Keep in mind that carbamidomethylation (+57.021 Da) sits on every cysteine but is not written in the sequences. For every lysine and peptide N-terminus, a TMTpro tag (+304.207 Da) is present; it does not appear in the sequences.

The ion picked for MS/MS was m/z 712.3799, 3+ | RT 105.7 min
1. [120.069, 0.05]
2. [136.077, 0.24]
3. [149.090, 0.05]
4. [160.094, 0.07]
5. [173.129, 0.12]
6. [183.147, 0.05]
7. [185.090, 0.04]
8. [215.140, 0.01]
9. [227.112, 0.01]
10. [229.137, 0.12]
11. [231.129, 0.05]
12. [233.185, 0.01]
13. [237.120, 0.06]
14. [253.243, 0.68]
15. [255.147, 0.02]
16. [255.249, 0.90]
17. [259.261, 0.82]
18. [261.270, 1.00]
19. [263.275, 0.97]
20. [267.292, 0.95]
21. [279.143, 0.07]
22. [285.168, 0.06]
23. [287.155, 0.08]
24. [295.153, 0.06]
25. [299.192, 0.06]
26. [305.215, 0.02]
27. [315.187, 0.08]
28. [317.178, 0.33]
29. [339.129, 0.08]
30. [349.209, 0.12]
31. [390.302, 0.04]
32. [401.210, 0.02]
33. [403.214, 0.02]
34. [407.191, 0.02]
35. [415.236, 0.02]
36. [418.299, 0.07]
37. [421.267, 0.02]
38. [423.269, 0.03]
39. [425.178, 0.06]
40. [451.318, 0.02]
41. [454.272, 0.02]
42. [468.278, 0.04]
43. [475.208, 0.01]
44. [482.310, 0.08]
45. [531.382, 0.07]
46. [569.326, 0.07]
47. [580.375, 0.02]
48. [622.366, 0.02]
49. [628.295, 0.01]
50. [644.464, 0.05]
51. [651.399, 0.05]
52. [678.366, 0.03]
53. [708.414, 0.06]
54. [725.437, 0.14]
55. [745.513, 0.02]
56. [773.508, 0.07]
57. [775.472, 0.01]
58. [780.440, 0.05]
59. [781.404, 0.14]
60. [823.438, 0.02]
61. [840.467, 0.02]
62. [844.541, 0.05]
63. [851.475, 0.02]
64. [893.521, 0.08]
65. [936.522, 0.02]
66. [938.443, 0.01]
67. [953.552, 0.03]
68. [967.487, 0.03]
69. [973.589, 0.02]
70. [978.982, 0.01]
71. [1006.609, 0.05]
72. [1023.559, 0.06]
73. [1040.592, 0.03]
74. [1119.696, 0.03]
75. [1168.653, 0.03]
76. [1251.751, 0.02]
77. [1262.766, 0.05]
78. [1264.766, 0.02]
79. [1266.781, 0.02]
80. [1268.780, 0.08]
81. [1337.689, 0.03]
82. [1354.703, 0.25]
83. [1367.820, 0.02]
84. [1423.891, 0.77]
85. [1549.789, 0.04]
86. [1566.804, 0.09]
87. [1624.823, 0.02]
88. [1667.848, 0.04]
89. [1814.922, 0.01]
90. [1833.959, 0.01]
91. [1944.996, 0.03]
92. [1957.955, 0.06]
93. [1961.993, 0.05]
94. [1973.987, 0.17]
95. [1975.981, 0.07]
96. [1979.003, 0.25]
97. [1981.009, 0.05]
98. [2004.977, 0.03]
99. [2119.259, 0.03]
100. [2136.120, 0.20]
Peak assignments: 136.077 = Y immonium; 725.437 = y6; 781.404 = b4; 1566.804 = y13; 482.310 = y4; 569.326 = b2; 1023.559 = y9-17; 708.414 = y6-17; 468.278 = b1; 1549.789 = y13-17; 1667.848 = y14; 953.552 = y8; 967.487 = b5; 1040.592 = y9; 1337.689 = y11-17; 1168.653 = y10; 823.438 = y7-17; 305.215 = whole tag; 840.467 = y7; 936.522 = y8-17; 255.147 = y2-17
Call: YTPDWQSLDSRPLPR (confidence 0.90)
Bonds covered: 9 of 14; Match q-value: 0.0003; Taxon: Cricetulus griseus; Precursor neutral mass: 2134.118 Da

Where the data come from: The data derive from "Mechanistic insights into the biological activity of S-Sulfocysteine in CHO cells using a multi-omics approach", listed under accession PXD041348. The origin of the sample is Cricetulus griseus. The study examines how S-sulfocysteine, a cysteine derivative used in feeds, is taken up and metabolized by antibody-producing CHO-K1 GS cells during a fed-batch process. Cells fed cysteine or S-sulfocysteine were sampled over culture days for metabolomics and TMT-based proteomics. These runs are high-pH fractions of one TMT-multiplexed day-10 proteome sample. The sample: run type: fraction series; strain: CHO-K1 GS; material: cells; extract: tryptic peptides, high pH reversed-phase fraction; fraction: fraction 3. Peptides were produced with trypsin as the protease. The peptides were measured on timsTOF Pro.